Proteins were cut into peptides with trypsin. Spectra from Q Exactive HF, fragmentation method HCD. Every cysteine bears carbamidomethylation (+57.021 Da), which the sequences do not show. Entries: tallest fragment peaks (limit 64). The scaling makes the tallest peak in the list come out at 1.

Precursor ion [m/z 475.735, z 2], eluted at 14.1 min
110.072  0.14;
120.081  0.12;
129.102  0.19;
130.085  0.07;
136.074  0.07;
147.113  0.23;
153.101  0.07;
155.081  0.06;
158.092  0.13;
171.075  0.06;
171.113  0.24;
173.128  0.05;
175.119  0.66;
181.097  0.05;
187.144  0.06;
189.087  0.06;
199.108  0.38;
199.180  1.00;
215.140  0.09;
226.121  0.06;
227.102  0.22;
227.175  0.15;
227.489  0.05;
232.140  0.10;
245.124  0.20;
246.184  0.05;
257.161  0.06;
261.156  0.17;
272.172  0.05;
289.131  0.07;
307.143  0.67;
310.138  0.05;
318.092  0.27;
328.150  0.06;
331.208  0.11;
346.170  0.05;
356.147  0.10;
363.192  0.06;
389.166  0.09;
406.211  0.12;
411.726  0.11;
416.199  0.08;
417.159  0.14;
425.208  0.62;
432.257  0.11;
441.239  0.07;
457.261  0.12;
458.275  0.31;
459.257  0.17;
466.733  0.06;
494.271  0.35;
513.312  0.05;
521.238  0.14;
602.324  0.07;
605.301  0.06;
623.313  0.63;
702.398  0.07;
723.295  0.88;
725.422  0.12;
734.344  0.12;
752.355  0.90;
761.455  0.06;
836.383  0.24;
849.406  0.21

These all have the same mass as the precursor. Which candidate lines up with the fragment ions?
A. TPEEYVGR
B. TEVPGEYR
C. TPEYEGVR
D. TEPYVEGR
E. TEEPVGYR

A; TPEEYVGR.

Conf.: almost certain
Peak assignments: immonium Y (136.074), y(1)-NH3 (158.092), a(2) (171.113), y(1) (175.119), b(2)-H2O (181.097), b(2) (199.108), y(2) (232.140), b(3)-H2O (310.138), b(3) (328.150), y(3) (331.208), internal-PEE (356.147), y(7)-H2O 2+ (416.199), y(7) 2+ (425.208), y(4) (494.271), y(5)-H2O (605.301), y(5) (623.313), y(6)-H2O (734.344), y(6) (752.355), y(7) (849.406)